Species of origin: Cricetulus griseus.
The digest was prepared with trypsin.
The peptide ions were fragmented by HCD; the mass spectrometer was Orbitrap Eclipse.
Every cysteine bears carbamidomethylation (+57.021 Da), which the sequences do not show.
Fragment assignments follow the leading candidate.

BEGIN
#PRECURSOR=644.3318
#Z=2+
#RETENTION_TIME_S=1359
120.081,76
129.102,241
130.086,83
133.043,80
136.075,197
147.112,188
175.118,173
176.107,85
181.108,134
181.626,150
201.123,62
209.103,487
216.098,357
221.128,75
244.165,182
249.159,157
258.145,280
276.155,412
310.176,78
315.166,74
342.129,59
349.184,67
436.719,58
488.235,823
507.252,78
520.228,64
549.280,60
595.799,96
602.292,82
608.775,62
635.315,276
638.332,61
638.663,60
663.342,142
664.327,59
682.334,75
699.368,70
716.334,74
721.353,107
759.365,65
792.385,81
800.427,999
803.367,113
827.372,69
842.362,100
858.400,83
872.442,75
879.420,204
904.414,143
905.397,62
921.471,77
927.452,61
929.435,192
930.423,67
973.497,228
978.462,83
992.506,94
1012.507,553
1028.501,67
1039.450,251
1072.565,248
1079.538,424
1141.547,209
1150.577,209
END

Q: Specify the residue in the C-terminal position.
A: K (lysine).

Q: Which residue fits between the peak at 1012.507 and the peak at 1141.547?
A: Measured gap 129.040 versus residue mass 129.043: a match to glutamate (E).

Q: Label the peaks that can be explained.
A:
y1 +K: 147.112
y2 +E: 276.155
y4 +PD: 488.235
y6 +RD: 759.365
y7 +L: 872.442
y8 +T: 973.497
y9 +V: 1072.565
b2 +SQ: 216.098
b3 +V: 315.166
b7: 800.427
b9 +PD: 1012.507
b10 +E: 1141.547
y1-H2O: 129.102
y1-NH3: 130.086
y2-H2O: 258.145
int VT: 201.123
int PDE: 342.129

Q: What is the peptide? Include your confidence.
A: SQVTLRDPDEK
Certainty: very high
Not ruled out: none in contention

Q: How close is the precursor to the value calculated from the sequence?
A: The expected m/z is 644.3306, making the error +1.9 ppm.

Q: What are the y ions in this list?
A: y1, y2, y4, y6, y7, y8 and y9.

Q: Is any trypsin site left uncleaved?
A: Missed sites: 1, after R6.